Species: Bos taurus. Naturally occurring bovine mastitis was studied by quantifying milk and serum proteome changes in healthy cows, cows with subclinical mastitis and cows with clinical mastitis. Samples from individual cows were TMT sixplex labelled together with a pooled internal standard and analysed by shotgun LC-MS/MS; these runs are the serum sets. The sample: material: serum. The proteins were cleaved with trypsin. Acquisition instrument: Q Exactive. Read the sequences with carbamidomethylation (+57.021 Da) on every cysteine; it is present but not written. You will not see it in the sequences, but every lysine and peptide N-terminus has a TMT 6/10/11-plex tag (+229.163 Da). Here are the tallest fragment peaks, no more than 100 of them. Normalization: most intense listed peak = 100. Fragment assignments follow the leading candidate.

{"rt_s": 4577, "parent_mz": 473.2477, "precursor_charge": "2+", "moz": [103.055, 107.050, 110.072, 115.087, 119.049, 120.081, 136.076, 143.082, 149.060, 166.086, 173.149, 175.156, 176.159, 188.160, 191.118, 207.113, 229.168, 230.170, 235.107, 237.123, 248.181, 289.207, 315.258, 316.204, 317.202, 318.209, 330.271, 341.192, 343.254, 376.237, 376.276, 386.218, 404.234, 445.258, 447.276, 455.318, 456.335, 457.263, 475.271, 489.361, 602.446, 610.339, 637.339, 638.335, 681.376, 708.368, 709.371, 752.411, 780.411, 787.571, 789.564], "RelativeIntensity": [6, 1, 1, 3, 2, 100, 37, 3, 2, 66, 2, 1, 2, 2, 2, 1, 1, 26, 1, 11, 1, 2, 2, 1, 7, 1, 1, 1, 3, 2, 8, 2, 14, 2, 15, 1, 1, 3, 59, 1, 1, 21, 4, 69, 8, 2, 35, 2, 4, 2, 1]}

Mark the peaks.
y1 +F at 166.086, y2 +A at 237.123, b1 +S at 317.202, b2 +S at 404.234, b3 +A at 475.271, b4 +Y at 638.335, b5 +A at 709.371, b6 +A at 780.411, b3-H2O at 457.263, a1 at 289.207, a2 at 376.237, a3 at 447.276, a4 at 610.339, a5 at 681.376, a6 at 752.411, int AA-CO at 115.087, int AA at 143.082, int AY-CO at 207.113, int AY at 235.107, F immonium at 120.081, Y immonium at 136.076, intact tag at 230.170

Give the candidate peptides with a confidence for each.
SSAYAAF (prob. 98%)

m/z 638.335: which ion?
The peak at m/z 638.335 is the ion b4, which here means the first 4 residues (SSAY), charge 1+.